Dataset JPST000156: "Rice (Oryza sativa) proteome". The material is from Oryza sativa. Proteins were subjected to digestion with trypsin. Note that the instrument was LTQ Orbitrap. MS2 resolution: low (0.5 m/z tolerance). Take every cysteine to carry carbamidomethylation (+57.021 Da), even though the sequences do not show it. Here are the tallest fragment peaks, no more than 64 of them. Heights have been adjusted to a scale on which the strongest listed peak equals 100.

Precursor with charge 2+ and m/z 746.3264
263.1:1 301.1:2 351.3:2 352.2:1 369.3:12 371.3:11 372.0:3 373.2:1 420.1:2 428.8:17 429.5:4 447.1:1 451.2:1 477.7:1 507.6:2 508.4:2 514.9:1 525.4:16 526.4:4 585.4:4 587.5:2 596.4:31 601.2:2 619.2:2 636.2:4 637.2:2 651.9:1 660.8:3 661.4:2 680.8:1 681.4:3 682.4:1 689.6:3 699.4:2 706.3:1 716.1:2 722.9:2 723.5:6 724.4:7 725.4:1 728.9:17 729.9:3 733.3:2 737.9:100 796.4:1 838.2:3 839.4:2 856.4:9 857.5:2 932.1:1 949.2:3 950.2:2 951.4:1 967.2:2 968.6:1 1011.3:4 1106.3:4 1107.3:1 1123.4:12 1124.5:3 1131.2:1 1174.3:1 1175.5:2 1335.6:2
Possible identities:
1. NGEYGDDSERPPR [0.99]
Mods: none
Molecular formula: C60H90N20O25
Error: -0.2 ppm
Matched intensity: 45%
Backbone bonds with an ion: 7 of 12
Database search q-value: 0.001
Measured neutral mass: 1490.638 Da
Residues whose order the peaks leave open: N1-G2, Y4-D6, P11-R13
Peak labels: b3 301.1, y3 369.3, y6^2+ 371.3, y7^2+ 428.8, y4 525.4, y4 isotope 526.4, y10^2+ 596.4, b6 636.2, y11^2+ 660.8, y6-H2O 723.5, y6-NH3 724.4, y6-NH3 isotope 725.4, b7-H2O 733.3, b8 838.2, y7 856.4, y7 isotope 857.5, b9-H2O 949.2, b9 967.2, b10-NH3 1106.3, b10-NH3 isotope 1107.3, b10 1123.4, b10 isotope 1124.5